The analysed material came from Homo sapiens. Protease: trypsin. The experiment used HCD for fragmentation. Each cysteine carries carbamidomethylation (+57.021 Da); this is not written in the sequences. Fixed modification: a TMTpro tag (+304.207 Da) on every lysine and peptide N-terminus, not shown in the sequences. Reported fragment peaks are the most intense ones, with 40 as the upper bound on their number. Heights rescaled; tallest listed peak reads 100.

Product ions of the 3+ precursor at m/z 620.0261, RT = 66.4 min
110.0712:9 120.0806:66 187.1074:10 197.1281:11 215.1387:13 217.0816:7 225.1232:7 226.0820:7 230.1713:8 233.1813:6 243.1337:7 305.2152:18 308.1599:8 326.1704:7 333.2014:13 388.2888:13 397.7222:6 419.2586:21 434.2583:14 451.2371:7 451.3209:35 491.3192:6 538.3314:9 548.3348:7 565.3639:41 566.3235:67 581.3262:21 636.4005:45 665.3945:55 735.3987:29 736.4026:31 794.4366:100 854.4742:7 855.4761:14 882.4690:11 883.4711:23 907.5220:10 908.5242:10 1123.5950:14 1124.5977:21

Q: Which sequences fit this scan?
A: NFVELTDVANK
Probability correct: 99%

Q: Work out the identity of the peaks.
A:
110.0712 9 ?
120.0806 66 immonium F
187.1074 10 ?
197.1281 11 internal-LT-H2O
215.1387 13 internal-LT
217.0816 7 internal-TD
225.1232 7 internal-EL-H2O
226.0820 7 ?
230.1713 8 ?
233.1813 6 ?
243.1337 7 internal-EL
305.2152 18 intact tag
308.1599 8 ?
326.1704 7 ?
333.2014 13 ?
388.2888 13 ?
397.7222 6 ?
419.2586 21 b1
434.2583 14 ?
451.2371 7 ?
451.3209 35 y1
491.3192 6 ?
538.3314 9 a2
548.3348 7 y2-NH3
565.3639 41 y2
566.3235 67 b2
581.3262 21 ?
636.4005 45 y3
665.3945 55 b3
735.3987 29 ?
736.4026 31 ?
794.4366 100 b4
854.4742 7 ?
855.4761 14 ?
882.4690 11 ?
883.4711 23 ?
907.5220 10 b5
908.5242 10 b5 iso1
1123.5950 14 b7
1124.5977 21 ?

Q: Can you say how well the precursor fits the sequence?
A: The expected m/z is 620.0237, making the error +3.9 ppm.

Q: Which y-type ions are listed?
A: y1, y2 and y3.

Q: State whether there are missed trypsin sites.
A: It has none.